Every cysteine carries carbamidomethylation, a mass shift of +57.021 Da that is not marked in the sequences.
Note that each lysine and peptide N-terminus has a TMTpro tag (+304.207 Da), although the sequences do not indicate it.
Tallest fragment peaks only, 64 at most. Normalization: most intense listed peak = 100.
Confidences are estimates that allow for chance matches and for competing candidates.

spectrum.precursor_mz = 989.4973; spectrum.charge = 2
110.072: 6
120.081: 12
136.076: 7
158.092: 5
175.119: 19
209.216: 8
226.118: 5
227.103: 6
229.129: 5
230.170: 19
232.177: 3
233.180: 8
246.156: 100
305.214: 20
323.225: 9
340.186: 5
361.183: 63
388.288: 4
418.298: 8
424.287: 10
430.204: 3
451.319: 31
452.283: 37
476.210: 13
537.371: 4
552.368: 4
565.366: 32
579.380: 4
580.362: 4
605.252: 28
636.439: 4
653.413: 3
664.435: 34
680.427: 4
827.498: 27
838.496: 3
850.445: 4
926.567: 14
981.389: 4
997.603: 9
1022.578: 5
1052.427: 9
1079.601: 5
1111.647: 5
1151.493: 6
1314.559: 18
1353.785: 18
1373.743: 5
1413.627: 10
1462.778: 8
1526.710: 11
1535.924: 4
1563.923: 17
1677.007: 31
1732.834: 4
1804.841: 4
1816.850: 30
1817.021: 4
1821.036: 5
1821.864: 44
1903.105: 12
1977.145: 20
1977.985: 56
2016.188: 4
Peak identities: imm F at 120.081; imm Y at 136.076; y1-17 at 158.092; y1 at 175.119; y2-17 at 229.129; y2 at 246.156; intact tag at 305.214; y3 at 361.183; a1 at 424.287; b1 at 452.283; y4 at 476.210; a2 at 537.371; b2 at 565.366; y5 at 605.252; a3 at 636.439; b3 at 664.435; b4 at 827.498; b5 at 926.567; y8 at 981.389; b6 at 997.603; y9 at 1052.427; b7 at 1111.647; y10 at 1151.493; y11 at 1314.559; b9 at 1373.743; y12 at 1413.627; y13 at 1526.710; b12 at 1732.834; precursor at 1977.985
Best hit: FLVYVANFDEN[Deamidated]DAR
Estimated probability: 99%
PTMs: deamidation on N11
Elemental formula: C84[13C]7H133N19[15N]2O28
Calculated monoisotopic mass: 1976.9804 Da
Error: -0.2 ppm
Intensity explained: 62%
Bond coverage: 12 of 13
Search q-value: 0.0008
Protein match: Rab GDP dissociation inhibitor (GDI2, A0A9F3QTF2)
Taxon: Python bivittatus
Stretches of unproven order: F8-D9

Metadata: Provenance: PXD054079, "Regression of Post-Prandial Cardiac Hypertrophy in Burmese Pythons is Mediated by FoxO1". The sample was taken from Python bivittatus. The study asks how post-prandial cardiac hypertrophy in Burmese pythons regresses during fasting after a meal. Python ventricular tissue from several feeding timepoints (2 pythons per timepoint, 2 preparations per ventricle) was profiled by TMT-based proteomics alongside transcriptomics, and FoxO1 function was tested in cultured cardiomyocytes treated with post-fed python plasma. Sample details: material: heart ventricle tissue; mixed: pooled feeding timepoints (TMT multiplex). The digestion used trypsin. Note that the instrument was Q Exactive HF-X. The peak lists were processed by MaxQuant, which moves fragments of known charge to their 1+ m/z.